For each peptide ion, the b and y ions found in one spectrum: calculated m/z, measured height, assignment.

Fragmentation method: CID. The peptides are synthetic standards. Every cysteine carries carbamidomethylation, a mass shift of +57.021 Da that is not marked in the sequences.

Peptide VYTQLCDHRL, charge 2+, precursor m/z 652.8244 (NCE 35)
263.1390	40	b2
288.2030	50	y2
350.6634	10	y5++
364.1867	30	b3
407.2054	20	y6++
425.2619	250	y3
471.2347	30	y7++
492.2453	20	b4
521.7585	460	y8++
540.2889	80	y4
587.2771	999	b9++
603.2902	150	y9++
605.3293	40	b5
700.3195	200	y5
813.4036	160	y6
880.3869	70	b7
941.4622	60	y7
1017.4459	40	b8
1042.5099	130	y8

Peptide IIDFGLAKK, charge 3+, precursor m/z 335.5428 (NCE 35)
227.1754	100	b2
346.2449	30	y3
389.7265	999	y7++
446.2686	390	y8++
459.3289	20	y4
516.3504	40	y5
546.2922	10	b5

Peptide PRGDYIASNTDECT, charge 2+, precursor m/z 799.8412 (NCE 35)
254.1611	30	b2
280.0962	150	y2
387.2007	10	b7++
409.1388	90	y3
426.2096	190	b4
487.7382	30	b9++
524.1657	30	y4
538.2620	30	b10++
589.2729	250	b5
595.7755	360	b11++
625.2134	100	y5
660.2968	250	b12++
702.3569	999	b6
739.2563	150	y6
740.3121	609	b13++
751.3148	10	y13++
773.3940	969	b7
826.2883	190	y7
860.4261	280	b8
897.3254	370	y8
974.4690	340	b9
1010.4095	110	y9
1075.5167	180	b10
1173.4729	130	y10
1190.5437	569	b11
1319.5862	470	b12
1345.5212	30	y12

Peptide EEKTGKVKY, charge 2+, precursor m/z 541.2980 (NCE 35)
182.0812	77	y1
310.1761	179	y2
348.2080	26	y6++
386.7136	77	b7++
409.2445	179	y3
412.2554	307	y7++
450.7611	999	b8++
476.7767	410	y8++
488.2351	77	b4
594.3610	205	y5
673.3515	51	b6
695.4086	359	y6
772.4199	51	b7
823.5036	128	y7
900.5149	102	b8

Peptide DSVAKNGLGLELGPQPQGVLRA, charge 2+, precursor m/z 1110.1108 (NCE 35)
359.2401	20	y3
373.1718	30	b4
458.3085	20	y4
501.2667	20	b5
515.3300	70	y5
599.3273	10	b12++
615.3097	60	b6
643.3886	20	y6
672.3311	20	b7
740.4413	579	y7
785.4152	60	b8
802.9596	10	y16++
842.4366	20	b9
859.9810	10	y17++
868.4999	30	y8
924.0285	240	y18++
930.9943	20	b19++
955.5208	70	b10
959.5471	230	y19++
965.5527	420	y9
987.5364	20	b20++
1009.0813	70	y20++
1022.5742	999	y10
1052.5973	889	y21++
1065.5869	250	b21++
1084.5634	100	b11
1135.6582	569	y11
1197.6473	130	b12
1254.6688	70	b13
1264.7008	410	y12
1351.7216	10	b14
1377.7849	160	y13
1434.8064	659	y14
1479.7802	170	b15
1547.8904	110	y15
1604.9119	380	y16
1704.8915	40	b17
1718.9548	340	y17
1847.0498	30	y18
1860.9814	20	b19
1918.0869	10	y19
1974.0654	30	b20

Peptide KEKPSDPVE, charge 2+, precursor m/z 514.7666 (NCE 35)
148.0604	10	y1
247.1288	30	y2
258.1448	30	b2
344.1816	320	y3
386.2398	110	b3
391.7058	30	b7++
441.2400	999	b8++
450.7191	20	y8++
459.2086	20	y4
483.2926	20	b4
643.2933	160	y6
685.3515	450	b6
771.3883	70	y7
782.4043	20	b7
881.4727	90	b8
900.4309	120	y8

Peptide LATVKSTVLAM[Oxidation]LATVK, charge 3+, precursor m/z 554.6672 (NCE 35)
185.1284	67	b2
209.6366	11	y4++
246.1812	45	y2
286.1761	90	b3
300.6894	22	b6++
339.6964	79	y6++
347.2289	505	y3
351.2133	11	b7++
375.2149	247	y7++
385.2445	67	b4
400.7475	90	b8++
418.2660	292	y4
431.7570	595	y8++
457.2895	213	b9++
481.2912	45	y9++
492.8080	168	b10++
513.3395	56	b5
531.3501	303	y5
566.3257	191	b11++
575.3311	22	y11++
600.3715	101	b6
622.8678	180	b12++
639.3785	56	y12++
658.3864	573	b13++
678.3855	449	y6
688.9127	112	y13++
701.4192	34	b7
708.9102	112	b14++
739.4365	999	y14++
749.4226	819	y7
758.4444	213	b15++
774.9551	236	y15++
800.4876	348	b8
862.5067	180	y8
913.5717	135	b9
984.6088	34	b10
1131.6442	11	b11

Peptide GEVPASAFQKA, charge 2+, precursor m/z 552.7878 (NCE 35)
187.0713	110	b2
218.1499	40	y2
286.1397	250	b3
346.2085	20	y3
383.1925	10	b4
410.2216	949	y8++
454.2296	40	b5
459.7558	380	y9++
493.2769	70	y4
508.2640	80	b10++
524.2771	10	y10++
541.2617	30	b6
564.3140	30	y5
612.2988	50	b7
651.3461	70	y6
722.3832	30	y7
759.3672	30	b8
819.4359	999	y8
887.4258	110	b9
918.5043	40	y9

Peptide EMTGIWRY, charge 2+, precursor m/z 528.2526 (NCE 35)
182.0812	490	y1
261.0904	132	b2
338.1823	151	y2
362.1380	38	b3
398.2110	132	y6++
419.1595	38	b4
437.7156	452	b7++
463.7313	38	y7++
524.2616	170	y3
637.3456	57	y4
694.3671	94	y5
795.4148	113	y6
874.4240	999	b7

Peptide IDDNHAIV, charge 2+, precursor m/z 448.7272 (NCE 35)
229.1183	287	b2
231.1703	92	y2
333.6457	149	b6++
344.1452	46	b3
390.1878	620	b7++
392.1852	23	y7++
439.2664	471	y4
553.3093	46	y5
595.2471	34	b5
666.2842	471	b6
668.3362	448	y6
779.3682	999	b7
783.3632	287	y7

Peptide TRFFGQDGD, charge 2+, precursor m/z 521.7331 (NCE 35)
191.0663	230	y2
258.1561	400	b2
305.1608	20	b5++
306.0932	370	y3
369.1901	50	b6++
405.2245	280	b3
426.7036	180	b7++
434.1518	110	y4
455.2143	839	b8++
471.2092	20	y8++
491.1732	669	y5
552.2929	999	b4
609.3143	170	b5
638.2416	180	y6
737.3729	959	b6
785.3101	569	y7
852.3999	480	b7
909.4213	120	b8

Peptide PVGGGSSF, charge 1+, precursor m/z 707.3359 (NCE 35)
253.1183	120	y2
254.1499	80	b3
311.1714	170	b4
340.1503	190	y3
368.1928	170	b5
397.1718	30	y4
454.1932	120	y5
455.2249	400	b6
511.2147	999	y6
542.2569	809	b7
610.2831	220	y7

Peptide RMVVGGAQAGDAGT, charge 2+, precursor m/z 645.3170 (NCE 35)
248.1241	10	y3
288.1489	20	b2
363.1510	30	y4
387.2173	180	b3
420.1725	60	y5
435.7343	80	b9++
464.2451	40	b10++
486.2857	400	b4
491.2096	140	y6
521.7585	260	b11++
543.3072	260	b5
557.2771	999	b12++
585.7878	649	b13++
600.3286	80	b6
619.2682	150	y7
671.3657	190	b7
690.3053	40	y8
747.3268	40	y9
799.4243	390	b8
804.3483	260	y10
870.4614	340	b9
903.4166	210	y11
927.4829	100	b10
1002.4850	20	y12
1042.5099	280	b11
1113.5470	140	b12
1170.5684	30	b13